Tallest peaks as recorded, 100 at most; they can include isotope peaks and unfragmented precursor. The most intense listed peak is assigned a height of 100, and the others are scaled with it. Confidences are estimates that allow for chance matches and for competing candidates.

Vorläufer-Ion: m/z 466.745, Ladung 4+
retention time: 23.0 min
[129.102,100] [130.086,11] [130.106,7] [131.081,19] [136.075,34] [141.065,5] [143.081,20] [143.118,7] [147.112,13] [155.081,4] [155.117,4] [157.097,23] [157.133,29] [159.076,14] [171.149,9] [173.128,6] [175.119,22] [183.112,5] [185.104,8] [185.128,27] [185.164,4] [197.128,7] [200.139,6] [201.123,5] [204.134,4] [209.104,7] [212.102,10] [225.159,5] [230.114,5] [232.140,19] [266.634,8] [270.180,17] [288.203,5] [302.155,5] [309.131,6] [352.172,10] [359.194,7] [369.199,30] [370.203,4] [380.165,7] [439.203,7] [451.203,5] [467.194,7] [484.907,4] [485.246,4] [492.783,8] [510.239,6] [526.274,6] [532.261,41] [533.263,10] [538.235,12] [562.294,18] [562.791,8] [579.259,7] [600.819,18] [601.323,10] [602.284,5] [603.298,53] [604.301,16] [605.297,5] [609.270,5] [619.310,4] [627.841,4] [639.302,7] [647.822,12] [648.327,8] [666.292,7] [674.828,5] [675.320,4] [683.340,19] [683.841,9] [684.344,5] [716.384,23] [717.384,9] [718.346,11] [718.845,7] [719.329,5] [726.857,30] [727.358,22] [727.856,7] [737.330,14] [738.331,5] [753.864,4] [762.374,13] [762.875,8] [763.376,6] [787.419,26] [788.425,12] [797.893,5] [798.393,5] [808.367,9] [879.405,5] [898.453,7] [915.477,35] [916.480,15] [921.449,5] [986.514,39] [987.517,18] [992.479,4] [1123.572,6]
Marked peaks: 175.119 [y1+ +R], 232.140 [y2+ +G], 369.199 [y3+ +H], 185.104 [y3++], 532.261 [y4+ +Y], 266.634 [y4++], 603.298 [y5+ +A], 302.155 [y5++], 716.384 [y6+ +L], 787.419 [y7+ +A], 915.477 [y8+ +Q], 986.514 [y9+ +A], 1123.572 [y10+ +H], 562.294 [y10++], 619.310 [y11++ +N], 647.822 [y12++ +G], 683.340 [y13++ +A], 726.857 [y14++ +S], 484.907 [y14+++], 762.374 [y15++ +A], 797.893 [y16++ +A], 157.097 [b2+ +GV], 270.180 [b3+ +I], 352.172 [y3-NH3+], 898.453 [y8-NH3+], 485.246 [y9-NH3++], 639.302 [y12-NH3++], 674.828 [y13-NH3++], 718.346 [y14-NH3++], 753.864 [y15-NH3++], 129.102 [a2+], 131.081 [internal AS-CO], 141.065 [internal AS-H2O], 143.081 [internal AA], 157.133 [internal IA-CO], 159.076 [internal AS], 185.128 [internal IA], 209.104 [internal HA], 212.102 [internal AAS-H2O], 230.114 [internal AAS], 309.131 [internal GNH], 380.165 [internal AGNH], 451.203 [internal NHAQ], 136.075 [imm. Y], 130.106 [a2+ 13C], 370.203 [y3+ 13C], 533.263 [y4+ 13C], 562.791 [y10++ 13C], 604.301 [y5+ 13C], 648.327 [y12++ 13C], 683.841 [y13++ 13C], 684.344 [y13++ 13C2], 717.384 [y6+ 13C], 718.845 [y14-NH3++ 13C], 727.358 [y14++ 13C], 727.856 [y14++ 13C2], 762.875 [y15++ 13C], 763.376 [y15++ 13C2], 788.425 [y7+ 13C], 798.393 [y16++ 13C], 916.480 [y8+ 13C], 987.517 [y9+ 13C]
Matches: {"GVIAASAGNHAQALAYHGR": "99%"}
Modified residues: none | Molecular formula: C80H126N28O24 | Theoretical neutral mass: 1862.9500 Da | Explained intensity: 79% | Organism: Phaeodactylum tricornutum | Measured neutral mass: 1862.951 Da

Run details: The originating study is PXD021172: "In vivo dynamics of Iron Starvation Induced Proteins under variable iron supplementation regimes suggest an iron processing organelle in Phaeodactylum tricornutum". Sample organism: Phaeodactylum tricornutum. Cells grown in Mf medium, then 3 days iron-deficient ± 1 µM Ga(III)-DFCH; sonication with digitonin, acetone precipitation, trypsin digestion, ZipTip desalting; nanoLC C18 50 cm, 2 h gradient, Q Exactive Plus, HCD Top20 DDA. The sample: material: cells. Proteins were proteolysed with trypsin. Data were collected on Q Exactive Plus.